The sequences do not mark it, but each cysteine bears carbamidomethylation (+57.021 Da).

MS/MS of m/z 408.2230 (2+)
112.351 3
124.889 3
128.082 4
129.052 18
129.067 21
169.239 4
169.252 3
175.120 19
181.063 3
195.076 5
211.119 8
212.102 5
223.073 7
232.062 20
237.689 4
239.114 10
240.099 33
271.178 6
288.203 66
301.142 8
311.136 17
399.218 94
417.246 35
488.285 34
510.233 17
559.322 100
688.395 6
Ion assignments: 175.120 [y1], 239.114 [b2-18], 240.099 [b2-17], 271.178 [y2-17], 288.203 [y2], 311.136 [b3-17], 399.218 [precursor-18(2+)], 417.246 [y3], 488.285 [y4], 510.233 [b5-18], 559.322 [y5]
Possible identities:
- QQAAELR (confidence 99%)
Error: +2.1 ppm | Bond coverage: 5 of 6 | Species: Homo sapiens | Measured neutral mass: 814.431 Da | Order taken from the database: none

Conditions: Sample species: Homo sapiens. The proteins were cleaved with trypsin. For these spectra the fragmentation method was HCD.